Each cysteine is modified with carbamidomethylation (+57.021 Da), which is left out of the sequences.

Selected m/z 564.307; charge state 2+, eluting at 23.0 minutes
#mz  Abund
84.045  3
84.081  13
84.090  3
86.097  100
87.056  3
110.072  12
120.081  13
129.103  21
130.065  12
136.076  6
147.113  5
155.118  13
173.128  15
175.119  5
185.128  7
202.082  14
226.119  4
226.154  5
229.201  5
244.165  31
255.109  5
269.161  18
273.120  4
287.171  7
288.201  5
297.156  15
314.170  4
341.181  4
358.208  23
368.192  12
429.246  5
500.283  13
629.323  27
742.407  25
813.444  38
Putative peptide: GGSIALEAANPK
Assignment confidence: 0.99
PTMs: none | Molecular formula: C48H82N14O17 | Calculated mass: 1126.5982 Da | Intensity explained: 75% | Bond coverage: 9 of 11 | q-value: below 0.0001 | Protein's organism: Caulobacter vibrioides | Observed mass: 1126.599 Da
Peaks accounted for: 84.05 [Imm-E-H2O]; 84.08 [Imm-K-NH3]; 86.10 [Imm-L/I]; 87.06 [a2]; 129.10 [y1-H2O]; 147.11 [y1]; 185.13 [internal IA]; 202.08 [b3]; 226.15 [y2-H2O]; 244.17 [y2]; 297.16 [b4-H2O]; 314.17 [internal ALE]; 341.18 [y3-NH3]; 358.21 [y3]; 368.19 [b5-H2O]; 429.25 [y4]; 500.28 [y5]; 629.32 [y6]; 742.41 [y7]; 813.44 [y8]

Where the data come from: Sample origin: Caulobacter vibrioides. Recorded for this sample: strain: NA1000 derivative; material: cells; extract: anti-FLAG co-immunoprecipitation after formaldehyde crosslinking. Digestion was done with trypsin. Note that the data were acquired on Q Exactive Plus with HCD fragmentation.